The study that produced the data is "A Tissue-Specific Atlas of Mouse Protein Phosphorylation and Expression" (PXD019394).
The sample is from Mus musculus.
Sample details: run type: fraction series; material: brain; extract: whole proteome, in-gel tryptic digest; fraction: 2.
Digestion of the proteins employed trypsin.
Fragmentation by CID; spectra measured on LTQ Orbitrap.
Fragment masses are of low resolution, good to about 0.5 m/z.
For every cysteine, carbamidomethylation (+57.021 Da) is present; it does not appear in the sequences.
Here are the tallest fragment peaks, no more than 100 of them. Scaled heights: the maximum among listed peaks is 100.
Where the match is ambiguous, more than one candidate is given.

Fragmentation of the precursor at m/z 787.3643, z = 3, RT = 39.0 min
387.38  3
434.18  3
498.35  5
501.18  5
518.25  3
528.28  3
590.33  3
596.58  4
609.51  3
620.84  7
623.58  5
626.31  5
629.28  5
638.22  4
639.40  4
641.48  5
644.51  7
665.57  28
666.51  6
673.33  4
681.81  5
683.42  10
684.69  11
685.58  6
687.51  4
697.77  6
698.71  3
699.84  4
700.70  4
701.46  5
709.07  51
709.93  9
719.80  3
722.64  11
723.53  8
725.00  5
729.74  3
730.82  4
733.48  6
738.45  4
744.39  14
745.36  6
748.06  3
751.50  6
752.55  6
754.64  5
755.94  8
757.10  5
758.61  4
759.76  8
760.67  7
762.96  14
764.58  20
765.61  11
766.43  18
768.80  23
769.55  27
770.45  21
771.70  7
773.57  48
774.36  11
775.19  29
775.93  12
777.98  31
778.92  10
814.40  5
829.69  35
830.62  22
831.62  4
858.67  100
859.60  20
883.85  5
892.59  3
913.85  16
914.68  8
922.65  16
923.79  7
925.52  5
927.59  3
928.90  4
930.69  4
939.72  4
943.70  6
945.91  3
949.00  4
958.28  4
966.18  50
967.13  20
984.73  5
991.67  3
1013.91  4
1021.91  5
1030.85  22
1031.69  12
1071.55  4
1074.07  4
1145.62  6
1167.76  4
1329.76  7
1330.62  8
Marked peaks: 733.48 y7 | 709.07 y13^2 | 773.57 y14^2 | 858.67 y16^2 | 966.18 y18^2 | 1030.85 y19^2 | 744.39 y21^3 | 626.31 b6-H2O | 683.42 b7-H2O
Best match: EGLESQGLEPQ[+0.9840]DEVDGGDTQKK, probability 0.50; or EGLESQGLEPQDEVDGGDTQKK with an M+1 precursor, probability 0.25; or none of these, probability 0.25
Neutral mass: 2359.071 Da